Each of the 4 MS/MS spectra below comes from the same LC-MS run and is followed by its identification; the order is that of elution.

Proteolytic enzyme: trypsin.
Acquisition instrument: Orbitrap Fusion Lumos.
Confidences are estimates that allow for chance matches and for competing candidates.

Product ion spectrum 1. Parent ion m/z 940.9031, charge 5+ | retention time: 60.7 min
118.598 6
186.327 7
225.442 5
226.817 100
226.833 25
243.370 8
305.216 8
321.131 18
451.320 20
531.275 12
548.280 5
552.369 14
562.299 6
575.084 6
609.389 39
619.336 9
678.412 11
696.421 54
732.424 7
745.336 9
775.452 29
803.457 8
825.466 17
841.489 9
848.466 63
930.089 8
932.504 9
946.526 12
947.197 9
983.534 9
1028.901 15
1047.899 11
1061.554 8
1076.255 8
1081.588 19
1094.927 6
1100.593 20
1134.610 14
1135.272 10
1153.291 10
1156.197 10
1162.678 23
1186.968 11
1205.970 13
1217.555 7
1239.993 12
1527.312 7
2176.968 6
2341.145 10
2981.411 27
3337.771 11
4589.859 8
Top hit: [+304.2071]-QADLAEEMAK[+304.2071]PVK[+304.2071]PTSTESGTGTGTGTGTGTESGTK[+304.2071] picked at isotope +1
Certainty: confident, 99%
Runners-up: none found
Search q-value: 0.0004; Protein: Uncharacterized protein (Bd2212, Q6ML11); Stretches of unproven order: Q1-D3, M8-K10, P11-V12, P14-T15, S16-E18, S19-T21, T25-G26, G30-T31
Ions assigned: {"whole tag": 305.216, "y1": 451.320, "y2": 552.369, "y9-18^2": 562.299, "y3": 609.389, "b3": 619.336, "y4-18": 678.412, "y4": 696.421, "b4": 732.424, "b13^3": 775.452, "b5": 803.457, "y5": 825.466, "b15^3": 841.489, "b10^2": 848.466, "b6": 932.504, "b12^2": 946.526, "b18^3": 947.197, "y7": 983.534, "b21^3": 1028.901, "b22^3": 1047.899, "b7": 1061.554, "b23^3": 1081.588, "b24^3": 1100.593, "b26^3": 1153.291, "b13^2": 1162.678, "b27^3": 1186.968, "b28^3": 1205.970}

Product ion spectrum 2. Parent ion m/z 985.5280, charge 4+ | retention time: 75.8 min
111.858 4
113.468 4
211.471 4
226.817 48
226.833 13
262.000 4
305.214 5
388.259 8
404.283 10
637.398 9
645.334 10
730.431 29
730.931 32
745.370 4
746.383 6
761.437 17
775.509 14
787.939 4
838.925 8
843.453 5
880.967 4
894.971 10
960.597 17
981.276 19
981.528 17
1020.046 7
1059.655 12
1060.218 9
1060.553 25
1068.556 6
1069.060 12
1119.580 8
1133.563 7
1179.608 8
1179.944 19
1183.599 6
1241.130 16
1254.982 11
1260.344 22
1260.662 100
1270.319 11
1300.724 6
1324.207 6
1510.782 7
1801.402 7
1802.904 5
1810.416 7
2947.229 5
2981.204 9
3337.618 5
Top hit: [+304.2071]-VLEN[+0.9840]AEGDRTTPSIIAYTQDGETLVGQPAK[+304.2071]R
Certainty: fairly confident, 85%
Runners-up: none found
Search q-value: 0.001; Stretches of unproven order: L2-N4, A5-D8, P12-I14, I15-Y17, T18-Q19, G21-E22, T23-L24, G26-Q27, P28-R31
Ions assigned: {"whole tag": 305.214, "y4^2": 388.259, "b1": 404.283, "y9^2": 637.398, "b9^2": 645.334, "y11^2": 730.431, "y11^2 M+1": 730.931, "b11^2": 746.383, "b4": 761.437, "y4": 775.509, "y12^2": 787.939, "y13-17^2": 843.453, "b14^2": 894.971, "y6": 960.597, "precursor-17^4": 981.276, "precursor-17^4 M+1": 981.528, "y7": 1059.655, "y27^3": 1060.218, "y27^3 M+1": 1060.553, "b17^2": 1068.556, "b17^2 M+1": 1069.060, "b8": 1133.563}

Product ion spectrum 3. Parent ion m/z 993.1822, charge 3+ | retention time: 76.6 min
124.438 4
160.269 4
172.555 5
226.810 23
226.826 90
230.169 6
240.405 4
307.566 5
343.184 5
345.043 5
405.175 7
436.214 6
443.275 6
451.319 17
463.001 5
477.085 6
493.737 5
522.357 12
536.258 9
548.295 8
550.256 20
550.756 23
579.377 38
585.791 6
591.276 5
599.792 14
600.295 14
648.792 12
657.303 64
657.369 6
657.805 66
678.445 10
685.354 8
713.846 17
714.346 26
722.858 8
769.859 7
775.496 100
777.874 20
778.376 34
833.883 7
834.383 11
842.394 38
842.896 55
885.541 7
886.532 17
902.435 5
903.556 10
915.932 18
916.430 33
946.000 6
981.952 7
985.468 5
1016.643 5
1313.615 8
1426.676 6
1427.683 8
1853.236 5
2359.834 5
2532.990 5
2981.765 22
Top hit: [+304.2071]-GGEHADNNVDIQEFMIQPVGAK[+304.2071]
Certainty: confident, 99%
Runners-up: none found
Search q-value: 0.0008; Cleavage: one end was not made by the enzyme; Stretches of unproven order: G1-E3, A5-D6
Ions assigned: {"b4^2": 343.184, "int(QEF)": 405.175, "b6^2": 436.214, "y1": 451.319, "y2": 522.357, "b3": 548.295, "b8^2": 550.256, "b8^2 M+1": 550.756, "y3": 579.377, "b9-17^2": 591.276, "b9^2": 599.792, "b9^2 M+1": 600.295, "b10-17^2": 648.792, "b10^2": 657.303, "b10^2 M+1": 657.805, "y4": 678.445, "b4": 685.354, "b11^2": 713.846, "b11^2 M+1": 714.346, "y5": 775.496, "b12^2": 777.874, "b12^2 M+1": 778.376, "b13-17^2": 833.883, "b13-17^2 M+1": 834.383, "b13^2": 842.394, "b13^2 M+1": 842.896, "y6-17": 886.532, "y6": 903.556, "b14^2": 915.932, "b14^2 M+1": 916.430, "b7": 985.468, "y7": 1016.643, "b10": 1313.615, "b11": 1426.676, "b11 M+1": 1427.683}

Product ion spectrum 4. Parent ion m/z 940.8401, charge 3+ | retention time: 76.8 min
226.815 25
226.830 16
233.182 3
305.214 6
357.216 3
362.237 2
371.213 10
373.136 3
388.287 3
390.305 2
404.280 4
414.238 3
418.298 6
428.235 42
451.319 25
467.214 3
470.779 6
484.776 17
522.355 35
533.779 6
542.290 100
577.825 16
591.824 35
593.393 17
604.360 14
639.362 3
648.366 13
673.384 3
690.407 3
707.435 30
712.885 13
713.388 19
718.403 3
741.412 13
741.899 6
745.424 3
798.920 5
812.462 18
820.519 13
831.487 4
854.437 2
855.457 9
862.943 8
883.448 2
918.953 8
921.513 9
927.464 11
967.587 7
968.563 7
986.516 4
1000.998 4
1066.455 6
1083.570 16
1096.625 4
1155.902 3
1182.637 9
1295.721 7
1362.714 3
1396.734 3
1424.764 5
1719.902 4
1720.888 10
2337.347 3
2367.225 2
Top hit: [+304.2071]-LGEHNIDVLEGNEQ[+0.9840]FINAAK[+304.2071]
Certainty: fairly confident, 95%
Runners-up: none found
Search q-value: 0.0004; Protein: Trypsin (P00761); Stretches of unproven order: G2-E3, G11-E13
Ions assigned: {"whole tag": 305.214, "b4^2": 371.213, "int(NEQ[+0.9840])": 373.136, "a1": 390.305, "b1": 418.298, "b5^2": 428.235, "y1": 451.319, "b6^2": 484.776, "y2": 522.355, "b7-17^2": 533.779, "b7^2": 542.290, "b8^2": 591.824, "y3": 593.393, "b3": 604.360, "b9-18^2": 639.362, "b9^2": 648.366, "y4-17": 690.407, "y4": 707.435, "b10^2": 712.885, "b10^2 M+1": 713.388, "b4": 741.412, "y5": 820.519, "b5": 855.457, "b13^2": 862.943, "b14-17^2": 918.953, "b14^2": 927.464, "y6": 967.587, "b15^2": 1000.998, "b7": 1083.570, "y7": 1096.625, "b8": 1182.637, "b9": 1295.721, "y10": 1396.734, "b10": 1424.764, "y13-17": 1720.888}